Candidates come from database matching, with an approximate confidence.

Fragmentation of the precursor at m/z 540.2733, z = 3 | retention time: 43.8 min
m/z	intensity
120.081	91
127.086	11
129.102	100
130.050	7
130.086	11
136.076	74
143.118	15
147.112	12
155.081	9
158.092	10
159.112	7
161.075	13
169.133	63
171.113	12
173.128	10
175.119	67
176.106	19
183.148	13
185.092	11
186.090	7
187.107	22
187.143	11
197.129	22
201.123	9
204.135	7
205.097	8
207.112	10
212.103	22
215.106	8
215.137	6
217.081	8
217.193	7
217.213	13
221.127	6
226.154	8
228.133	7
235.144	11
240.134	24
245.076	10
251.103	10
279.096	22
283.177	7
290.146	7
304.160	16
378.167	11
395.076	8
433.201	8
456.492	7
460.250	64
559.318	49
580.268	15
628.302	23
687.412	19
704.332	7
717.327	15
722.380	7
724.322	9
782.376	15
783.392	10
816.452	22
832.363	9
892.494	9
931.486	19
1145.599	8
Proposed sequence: GGPVYDVDEKVGLDR - almost certain, 99%
Error: -1.1 ppm; Intensity explained: 31%; Cleavages seen: 8 of 14; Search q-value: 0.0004; Protein: Maltose permease (NFIA_045510, A1CVF5); Residues: 23-37; Precursor neutral mass: 1617.798 Da; Stretches of unproven order: G1-P3, V4-V7, G12-L13
Marked peaks: 136.08 = immonium Y; 175.12 = y1; 460.25 = y4; 559.32 = y5; 212.10 = b3; 816.45 = y7; 931.49 = y8; 687.41 = y6; 378.17 = int(VYD); 158.09 = y1-NH3; 290.15 = y2
Looks chimeric with: VREENPGISFGQVGK (3+), giving 147.11 = y1; 204.14 = y2; 628.30 = b5; 722.38 = y7; 782.38 = b7; 892.49 = y9

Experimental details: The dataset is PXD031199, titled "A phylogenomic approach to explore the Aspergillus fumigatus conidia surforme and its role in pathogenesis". Sample details: material: conidial surface peptides (trypsin shaving); medium: potato dextrose agar. The digestion used trypsin. Instrument for these spectra: Q Exactive HF.